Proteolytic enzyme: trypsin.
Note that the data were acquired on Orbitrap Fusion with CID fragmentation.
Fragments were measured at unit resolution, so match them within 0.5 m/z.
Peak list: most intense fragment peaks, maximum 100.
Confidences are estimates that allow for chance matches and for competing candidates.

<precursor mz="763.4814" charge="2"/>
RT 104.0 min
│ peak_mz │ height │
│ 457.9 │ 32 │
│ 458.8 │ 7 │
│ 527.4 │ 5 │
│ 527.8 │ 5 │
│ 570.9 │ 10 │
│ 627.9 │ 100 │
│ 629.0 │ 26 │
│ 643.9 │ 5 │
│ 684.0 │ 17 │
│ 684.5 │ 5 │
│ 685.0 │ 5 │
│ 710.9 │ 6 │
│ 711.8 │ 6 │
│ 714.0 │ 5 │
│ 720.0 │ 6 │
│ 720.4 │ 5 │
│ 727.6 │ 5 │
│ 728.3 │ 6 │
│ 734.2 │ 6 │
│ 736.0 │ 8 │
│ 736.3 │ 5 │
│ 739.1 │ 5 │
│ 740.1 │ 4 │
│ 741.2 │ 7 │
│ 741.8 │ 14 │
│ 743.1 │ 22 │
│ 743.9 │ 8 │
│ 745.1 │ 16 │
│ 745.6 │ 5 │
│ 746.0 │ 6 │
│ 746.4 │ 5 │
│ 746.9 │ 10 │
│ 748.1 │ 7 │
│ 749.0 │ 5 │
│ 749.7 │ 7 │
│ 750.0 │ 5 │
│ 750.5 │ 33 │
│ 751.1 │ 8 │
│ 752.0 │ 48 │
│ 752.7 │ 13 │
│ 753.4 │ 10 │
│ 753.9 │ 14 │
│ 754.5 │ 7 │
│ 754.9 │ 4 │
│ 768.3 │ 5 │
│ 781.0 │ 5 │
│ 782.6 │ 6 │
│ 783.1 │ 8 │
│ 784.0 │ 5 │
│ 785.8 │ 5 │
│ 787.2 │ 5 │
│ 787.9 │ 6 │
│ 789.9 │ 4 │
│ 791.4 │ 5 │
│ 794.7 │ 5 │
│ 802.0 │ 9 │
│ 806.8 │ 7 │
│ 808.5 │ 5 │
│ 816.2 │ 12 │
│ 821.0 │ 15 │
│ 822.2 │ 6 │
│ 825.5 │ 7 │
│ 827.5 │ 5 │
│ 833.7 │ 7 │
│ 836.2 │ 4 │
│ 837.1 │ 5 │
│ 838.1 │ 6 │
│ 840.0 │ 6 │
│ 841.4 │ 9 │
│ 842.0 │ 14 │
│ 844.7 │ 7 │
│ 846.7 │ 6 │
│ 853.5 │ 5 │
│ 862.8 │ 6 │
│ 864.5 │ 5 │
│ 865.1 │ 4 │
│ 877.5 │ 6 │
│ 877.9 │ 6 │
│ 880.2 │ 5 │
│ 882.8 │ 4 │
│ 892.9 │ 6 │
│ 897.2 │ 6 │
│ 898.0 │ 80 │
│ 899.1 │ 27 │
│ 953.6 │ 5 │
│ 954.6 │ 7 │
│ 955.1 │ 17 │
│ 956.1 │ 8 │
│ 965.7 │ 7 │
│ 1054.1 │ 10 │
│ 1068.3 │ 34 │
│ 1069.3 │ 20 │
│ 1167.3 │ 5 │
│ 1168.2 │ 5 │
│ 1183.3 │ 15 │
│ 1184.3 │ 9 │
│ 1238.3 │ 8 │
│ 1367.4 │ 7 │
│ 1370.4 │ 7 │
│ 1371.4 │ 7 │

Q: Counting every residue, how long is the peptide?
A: Length: 12 residues.

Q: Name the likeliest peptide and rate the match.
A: {"(+229.16)-LDLLVDGVLALR": "confident, 98%"}

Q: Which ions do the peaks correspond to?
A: 627.9 -> y(6) | 743.1 -> y(7) | 842.0 -> y(8) | 1068.3 -> y(10) | 1183.3 -> y(11) | 457.9 -> b(2) | 684.0 -> b(4) | 783.1 -> b(5) | 898.0 -> b(6) | 1054.1 -> b(8) | 1167.3 -> b(9) | 1238.3 -> b(10) | 880.2 -> b(6)-H2O | 570.9 -> b(3) or y(5) | 955.1 -> b(7) or y(9) | 458.8 -> b(2) iso1 | 629.0 -> y(6) iso1 | 784.0 -> b(5) iso1 | 899.1 -> b(6) iso1 | 1069.3 -> y(10) iso1 | 1184.3 -> y(11) iso1

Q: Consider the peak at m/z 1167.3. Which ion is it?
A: m/z 1167.3 is labelled b(9), which refers to the first 9 residues (LDLLVDGVL), charge 1+.

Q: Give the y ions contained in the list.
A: y6, y7, y8, y10 and y11.